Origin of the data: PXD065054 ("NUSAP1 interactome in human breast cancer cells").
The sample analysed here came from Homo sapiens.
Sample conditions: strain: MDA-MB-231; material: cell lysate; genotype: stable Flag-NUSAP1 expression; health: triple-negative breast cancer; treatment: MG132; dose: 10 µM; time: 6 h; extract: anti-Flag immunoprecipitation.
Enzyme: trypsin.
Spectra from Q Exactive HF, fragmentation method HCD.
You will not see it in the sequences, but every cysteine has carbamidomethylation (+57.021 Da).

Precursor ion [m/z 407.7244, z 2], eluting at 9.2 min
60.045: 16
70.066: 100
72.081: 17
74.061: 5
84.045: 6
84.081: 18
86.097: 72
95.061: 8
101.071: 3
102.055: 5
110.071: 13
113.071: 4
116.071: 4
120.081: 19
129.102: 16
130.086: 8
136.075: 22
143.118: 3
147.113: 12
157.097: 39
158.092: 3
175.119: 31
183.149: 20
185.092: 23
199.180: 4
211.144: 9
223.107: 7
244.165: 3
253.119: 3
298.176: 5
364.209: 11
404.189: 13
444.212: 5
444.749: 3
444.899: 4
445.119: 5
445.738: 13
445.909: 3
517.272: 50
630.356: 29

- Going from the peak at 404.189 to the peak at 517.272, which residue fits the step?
  They sit 113.083 apart, and that matches leucine or isoleucine (L/I) (residue mass 113.084).

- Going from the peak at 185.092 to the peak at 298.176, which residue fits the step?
  Gap 113.084: leucine or isoleucine (L/I), residue mass 113.084.

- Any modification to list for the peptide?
  No, nothing to report.

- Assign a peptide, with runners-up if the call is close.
  SPLLNDR [0.95]

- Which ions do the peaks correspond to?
  imm P 70.066 | imm L/I 86.097 | y4+ 517.272 | a2+ 157.097 | y1+ 175.119 | y5+ 630.356 | b2+ 185.092 | internal PL-CO 183.149 | a1+ 60.045 | y3+ 404.189 | y6++ 364.209 | internal PL 211.144 | b3+ 298.176 | y1-NH3+ 158.092